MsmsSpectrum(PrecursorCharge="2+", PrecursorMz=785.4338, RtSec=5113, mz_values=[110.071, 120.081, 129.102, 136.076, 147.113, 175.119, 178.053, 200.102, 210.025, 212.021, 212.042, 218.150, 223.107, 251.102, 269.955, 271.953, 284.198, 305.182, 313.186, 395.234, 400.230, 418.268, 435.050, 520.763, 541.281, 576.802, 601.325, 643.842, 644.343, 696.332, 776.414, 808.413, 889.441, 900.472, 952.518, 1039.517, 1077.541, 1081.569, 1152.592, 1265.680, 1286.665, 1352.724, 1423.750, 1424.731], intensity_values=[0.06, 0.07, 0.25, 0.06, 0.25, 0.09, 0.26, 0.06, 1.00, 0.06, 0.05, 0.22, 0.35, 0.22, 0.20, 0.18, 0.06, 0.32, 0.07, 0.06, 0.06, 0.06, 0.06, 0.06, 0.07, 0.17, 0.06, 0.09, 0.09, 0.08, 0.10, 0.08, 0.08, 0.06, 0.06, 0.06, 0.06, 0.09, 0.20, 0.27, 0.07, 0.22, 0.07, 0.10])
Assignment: IGIPSRNDVEALSAK, 0.99
Modifications: none; Formula: C67H116N20O23; Calculated mass: 1568.8522 Da; Share of listed intensity explained: 44%; Cleavages seen: 7 of 14; Protein: Poly(3-hydroxyalkanoate) granule-associated protein PhaI (PA5061, Q9HUC2); Taxon: Pseudomonas aeruginosa; Measured neutral mass: 1568.853 Da
Annotation: y1-H2O 129.102, y1 147.113, y2 218.150, b3 284.198, y3 305.182, y4 418.268, b10++ 541.281, b11++ 576.802, y6-NH3 601.325, y12++ 643.842, y12++ 13C 644.343, p-H2O++ 776.414, b9 952.518, b10 1081.569, b11 1152.592, b12 1265.680, y12 1286.665, b13 1352.724, b14 1423.750

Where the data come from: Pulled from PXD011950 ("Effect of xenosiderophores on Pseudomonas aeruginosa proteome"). Source species: Pseudomonas aeruginosa PAO1. Cells lysed by sonication; protein precipitated with ammonium acetate in methanol, reduced, alkylated and digested with trypsin; nanoLC-MS/MS on an EASY-nLC 1000 with a Q Exactive Plus, label-free shotgun proteomics. Sample conditions: strain: PAO1; material: cell lysate; medium: iron-starvation medium. Protease for the digest: trypsin.